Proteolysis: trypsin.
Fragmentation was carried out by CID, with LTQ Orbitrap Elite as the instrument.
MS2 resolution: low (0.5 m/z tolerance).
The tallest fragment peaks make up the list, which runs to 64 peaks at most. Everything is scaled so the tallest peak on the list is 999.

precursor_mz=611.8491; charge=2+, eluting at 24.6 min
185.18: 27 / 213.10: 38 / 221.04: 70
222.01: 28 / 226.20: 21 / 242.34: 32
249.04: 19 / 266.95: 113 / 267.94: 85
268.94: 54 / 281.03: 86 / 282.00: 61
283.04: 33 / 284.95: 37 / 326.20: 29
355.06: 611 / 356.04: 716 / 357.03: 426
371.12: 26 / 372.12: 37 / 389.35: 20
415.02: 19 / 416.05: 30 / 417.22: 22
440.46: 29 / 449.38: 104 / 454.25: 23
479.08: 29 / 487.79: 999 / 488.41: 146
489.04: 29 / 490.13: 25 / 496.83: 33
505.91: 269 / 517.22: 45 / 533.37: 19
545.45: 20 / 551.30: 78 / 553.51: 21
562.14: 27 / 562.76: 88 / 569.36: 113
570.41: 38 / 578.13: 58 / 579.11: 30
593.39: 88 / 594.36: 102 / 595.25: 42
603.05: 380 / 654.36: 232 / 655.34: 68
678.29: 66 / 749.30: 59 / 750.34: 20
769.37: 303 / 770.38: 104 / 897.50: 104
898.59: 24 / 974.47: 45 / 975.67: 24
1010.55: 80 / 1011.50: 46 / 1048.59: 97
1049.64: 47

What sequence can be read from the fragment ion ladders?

Neutral mass 1221.684 Da (precursor m/z 611.8491, 2+).

y ladder, read from the C-terminal end, beginning with water plus a proton (19.018):
y 389.35: +370.33 = residues not identified by this step
y 517.22: +127.87 = K/Q
y 654.36: +137.14 = H
y 769.37: +115.01 = D
y 897.50: +128.13 = K/Q
y 1010.55: +113.05 = L/I
From: last y ion; to: whole peptide (MH+); difference: 212.14 = tentatively D + P, or L/I + V, order unknown

b series | from N-terminus | start H+ (1.007):
b2 213.10: +212.09 = tentatively D + P, or L/I + V, order unknown
b3 326.20: +113.10 = L/I
b4 454.25: +128.05 = K/Q
b5 569.36: +115.11 = D
b 1048.59: +479.23 = residues not identified by this step
The whole peptide (MH+ - H2O) lies 156.09 above the last b ion, matching R

From b 1048.59, y 389.35 and the neutral mass: 214.24 = tentatively D + V, or L/I + T, order unknown

Putting the steps together: [gap 212.09]L(K/Q)DH(K/Q)[gap 214.24]R. This is not a full sequence. Each L may be isoleucine.

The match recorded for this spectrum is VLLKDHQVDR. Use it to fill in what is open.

212.09: VL, 212.152 by calculation
214.24: VD, 214.095 by calculation
Its calculated mass is 1221.683 Da, and the precursor gives 1221.684.

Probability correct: 99%
Assignments: precursor-H2O^2+ (603.05); y6 (769.37); y8^2+ (505.91); y5 (654.36); b5 (569.36); y7^2+ (449.38); y7 (897.50); y6 iso1 (770.38); b9 (1048.59); y9^2+ (562.76); y8 (1010.55); b5-H2O (551.30); y5 iso1 (655.34); b9 iso1 (1049.64); y8 iso1 (1011.50); y4 (517.22); b2 (213.10); b5 iso1 (570.41); y3-NH3 (372.12); b3 (326.20); a2 (185.18); y3-H2O (371.12); y7 iso1 (898.59); b4 (454.25); y3 (389.35)